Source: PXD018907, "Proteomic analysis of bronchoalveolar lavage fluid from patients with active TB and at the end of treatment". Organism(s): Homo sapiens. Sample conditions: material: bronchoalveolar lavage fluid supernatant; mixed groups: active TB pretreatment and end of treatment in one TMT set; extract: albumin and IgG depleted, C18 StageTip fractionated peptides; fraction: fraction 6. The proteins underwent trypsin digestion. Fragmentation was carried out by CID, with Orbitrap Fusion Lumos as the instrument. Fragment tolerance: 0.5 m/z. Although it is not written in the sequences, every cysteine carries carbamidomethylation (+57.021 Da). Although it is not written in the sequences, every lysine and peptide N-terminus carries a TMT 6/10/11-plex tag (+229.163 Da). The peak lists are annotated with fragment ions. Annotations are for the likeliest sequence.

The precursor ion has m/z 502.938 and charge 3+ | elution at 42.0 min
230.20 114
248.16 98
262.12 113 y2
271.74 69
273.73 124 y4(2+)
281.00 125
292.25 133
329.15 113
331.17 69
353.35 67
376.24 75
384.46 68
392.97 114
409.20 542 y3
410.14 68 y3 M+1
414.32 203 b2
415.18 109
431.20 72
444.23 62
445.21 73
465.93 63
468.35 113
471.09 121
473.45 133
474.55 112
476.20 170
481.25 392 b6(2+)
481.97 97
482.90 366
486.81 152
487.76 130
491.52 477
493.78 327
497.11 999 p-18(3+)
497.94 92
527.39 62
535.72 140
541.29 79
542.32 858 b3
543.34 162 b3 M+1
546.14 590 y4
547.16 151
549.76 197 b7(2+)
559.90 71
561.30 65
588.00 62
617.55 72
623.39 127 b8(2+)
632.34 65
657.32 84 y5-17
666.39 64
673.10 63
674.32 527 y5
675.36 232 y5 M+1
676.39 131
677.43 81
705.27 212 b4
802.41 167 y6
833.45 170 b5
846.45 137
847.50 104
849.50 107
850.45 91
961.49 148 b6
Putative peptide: AIQYQQHFSR
Confidence in the match: very high, 99%
Next best: none
PTMs: only the fixed ones
Formula: C65[13C]4H104N19[15N]O18
Calculated monoisotopic mass: 1505.7942 Da
Explained intensity: 53%
Bonds covered: 7 of 9
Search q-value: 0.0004
Protein's organism: Homo sapiens
Observed mass: 1505.792 Da